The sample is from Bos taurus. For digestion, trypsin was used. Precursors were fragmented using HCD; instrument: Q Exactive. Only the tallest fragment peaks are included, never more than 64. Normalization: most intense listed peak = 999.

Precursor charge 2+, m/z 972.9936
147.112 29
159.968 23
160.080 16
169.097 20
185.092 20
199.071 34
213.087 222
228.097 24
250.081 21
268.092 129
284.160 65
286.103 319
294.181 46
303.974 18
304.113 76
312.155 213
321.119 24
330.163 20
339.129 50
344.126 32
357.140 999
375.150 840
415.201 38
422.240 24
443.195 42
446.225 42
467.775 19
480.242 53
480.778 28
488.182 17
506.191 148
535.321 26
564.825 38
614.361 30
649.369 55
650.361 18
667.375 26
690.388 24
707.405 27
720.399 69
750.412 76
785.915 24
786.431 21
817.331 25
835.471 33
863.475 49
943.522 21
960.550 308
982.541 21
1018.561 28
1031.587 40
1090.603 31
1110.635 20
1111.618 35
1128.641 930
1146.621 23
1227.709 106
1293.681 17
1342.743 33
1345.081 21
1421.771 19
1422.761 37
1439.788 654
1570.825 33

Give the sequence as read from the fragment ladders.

The precursor, m/z 972.9936 with charge state 2+, has neutral mass 1943.973 Da.

The y-ion series, read from the C-terminus, with a start of 19.018 (water plus a proton):
y1 147.112: +128.094 = K
y2 294.181: +147.069 = F
y3 422.240: +128.059 = Q
y4 535.321: +113.081 = L/I
y5 649.369: +114.048 = N
y6 750.412: +101.043 = T
y8 960.550: +210.138 = a gap consistent with L/I + P
y9 1031.587: +71.037 = A
y10 1128.641: +97.054 = P
y11 1227.709: +99.068 = V
y12 1342.743: +115.034 = D
y13 1439.788: +97.045 = P
y14 1570.825: +131.037 = M
MH+ minus the last y ion: 374.15 = a gap, not read here

The b-ion series, read from the N-terminus, with a start of 1.007 (one proton):
b 304.113: +303.106 = a gap, not read here
b 375.150: +71.037 = A
b 506.191: +131.041 = M
b 817.331: +311.140 = a gap, not read here

Putting the steps together: [gap 303.106]AMPDVPA[gap 210.138]TNLQFK. This is not a full sequence. Any L could be I.

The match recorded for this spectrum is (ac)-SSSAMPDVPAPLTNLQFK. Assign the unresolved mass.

(ac)-SSS weighs 303.107, for the gap of 303.106.
PL weighs 210.137, for the gap of 210.138.
Peptide mass: 1943.966 Da (calculated).

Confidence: 0.99
Peak annotations:
147.112  y1
294.181  y2
422.240  y3
535.321  y4
649.369  y5
750.412  y6
960.550  y8
1031.587  y9
1128.641  y10
564.825  y10++
1227.709  y11
614.361  y11++
1342.743  y12
1439.788  y13
720.399  y13++
1570.825  y14
785.915  y14++
304.113  b3
375.150  b4
506.191  b5
817.331  b8
943.522  y8-NH3
1110.635  y10-H2O
1111.618  y10-NH3
1421.771  y13-H2O
1422.761  y13-NH3
199.071  b2-H2O
286.103  b3-H2O
357.140  b4-H2O
488.182  b5-H2O
169.097  int PA
185.092  int PD-CO
213.087  int PD
312.155  int PDV
344.126  int MPD
443.195  int MPDV
480.242  int PDVPA
667.375  int PLTNLQ